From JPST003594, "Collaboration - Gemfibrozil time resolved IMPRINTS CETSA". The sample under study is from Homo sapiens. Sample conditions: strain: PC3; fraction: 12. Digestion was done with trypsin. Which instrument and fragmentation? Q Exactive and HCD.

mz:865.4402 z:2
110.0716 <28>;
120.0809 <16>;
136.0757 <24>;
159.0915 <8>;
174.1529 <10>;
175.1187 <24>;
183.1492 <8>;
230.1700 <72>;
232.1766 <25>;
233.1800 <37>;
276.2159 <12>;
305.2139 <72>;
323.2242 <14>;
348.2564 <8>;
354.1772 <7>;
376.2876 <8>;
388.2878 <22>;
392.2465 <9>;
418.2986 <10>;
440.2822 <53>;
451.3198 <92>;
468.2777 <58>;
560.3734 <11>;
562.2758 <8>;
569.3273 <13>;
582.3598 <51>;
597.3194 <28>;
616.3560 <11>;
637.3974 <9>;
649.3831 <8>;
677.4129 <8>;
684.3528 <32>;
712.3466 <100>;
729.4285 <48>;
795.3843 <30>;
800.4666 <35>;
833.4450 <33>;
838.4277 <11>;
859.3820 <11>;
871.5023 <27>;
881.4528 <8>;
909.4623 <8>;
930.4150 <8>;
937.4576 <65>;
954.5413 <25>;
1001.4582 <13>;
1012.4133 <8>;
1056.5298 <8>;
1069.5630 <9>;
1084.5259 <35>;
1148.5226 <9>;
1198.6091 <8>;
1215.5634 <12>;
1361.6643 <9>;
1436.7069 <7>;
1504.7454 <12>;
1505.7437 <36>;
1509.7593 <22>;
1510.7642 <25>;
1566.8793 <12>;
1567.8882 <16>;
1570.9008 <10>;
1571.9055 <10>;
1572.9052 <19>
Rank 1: [TMTpro]-YEDM[Oxidation]AAFMK[TMTpro], probability 0.99
Mods: a TMTpro tag on the N-terminus, oxidation on M4 and a TMTpro tag on K9
Theoretical neutral mass: 1728.8712 Da
Share of listed intensity explained: 61%
Cleavages seen: 8 of 8
From protein: 14-3-3 protein sigma (SFN, P31947)
Measured neutral mass: 1728.866 Da
Fragment ions:
451.3198 y1
582.3598 y2
729.4285 y3
800.4666 y4
871.5023 y5
468.2777 b1
597.3194 b2
712.3466 b3
859.3820 b4
930.4150 b5
1001.4582 b6
1148.5226 b7
954.5413 y6-CH4SO
1069.5630 y7-CH4SO
1198.6091 y8-CH4SO
795.3843 b4-CH4SO
937.4576 b6-CH4SO
1084.5259 b7-CH4SO
1215.5634 b8-CH4SO
440.2822 a1
569.3273 a2
684.3528 a3
833.4450 parent-CH4SO(2+)
120.0809 F immonium
136.0757 Y immonium
305.2139 cleaved tag